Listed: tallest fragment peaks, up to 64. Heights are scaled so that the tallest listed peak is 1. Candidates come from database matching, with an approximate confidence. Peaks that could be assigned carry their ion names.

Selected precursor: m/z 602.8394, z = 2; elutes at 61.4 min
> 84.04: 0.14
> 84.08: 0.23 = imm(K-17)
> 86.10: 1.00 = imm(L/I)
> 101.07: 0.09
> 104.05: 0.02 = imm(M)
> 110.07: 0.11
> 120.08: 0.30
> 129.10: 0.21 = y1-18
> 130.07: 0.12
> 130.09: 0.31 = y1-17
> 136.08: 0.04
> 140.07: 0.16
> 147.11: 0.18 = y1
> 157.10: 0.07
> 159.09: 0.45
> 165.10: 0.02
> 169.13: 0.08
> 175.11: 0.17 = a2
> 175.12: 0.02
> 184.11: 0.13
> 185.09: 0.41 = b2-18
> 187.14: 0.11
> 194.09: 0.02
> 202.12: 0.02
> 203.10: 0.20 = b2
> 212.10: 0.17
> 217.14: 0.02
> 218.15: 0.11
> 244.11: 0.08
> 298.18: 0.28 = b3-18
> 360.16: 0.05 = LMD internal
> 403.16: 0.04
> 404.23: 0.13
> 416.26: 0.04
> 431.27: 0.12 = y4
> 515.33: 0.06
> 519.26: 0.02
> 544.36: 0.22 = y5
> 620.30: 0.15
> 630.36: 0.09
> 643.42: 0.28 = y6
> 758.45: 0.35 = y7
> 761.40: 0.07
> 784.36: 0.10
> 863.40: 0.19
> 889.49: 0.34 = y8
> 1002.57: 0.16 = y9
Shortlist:
1. TTLMDVLAGRK	near certain
PTMs: none | Chemical formula: C51H93N15O16S | Monoisotopic mass: 1203.6645 Da | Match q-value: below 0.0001 | Precursor neutral mass: 1203.664 Da | Order not fixed by the main ion series: A8-R10

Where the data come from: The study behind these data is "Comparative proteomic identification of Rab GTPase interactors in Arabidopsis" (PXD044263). The sample analysed here came from Arabidopsis thaliana. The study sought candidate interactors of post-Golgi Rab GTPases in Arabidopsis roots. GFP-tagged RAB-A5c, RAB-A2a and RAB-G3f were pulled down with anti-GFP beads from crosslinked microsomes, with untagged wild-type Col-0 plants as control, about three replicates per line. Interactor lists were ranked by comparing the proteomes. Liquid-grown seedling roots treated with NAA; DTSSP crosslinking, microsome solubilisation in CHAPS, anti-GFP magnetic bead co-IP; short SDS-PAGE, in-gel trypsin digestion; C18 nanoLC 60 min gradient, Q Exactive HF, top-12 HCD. Protease for the digest: trypsin.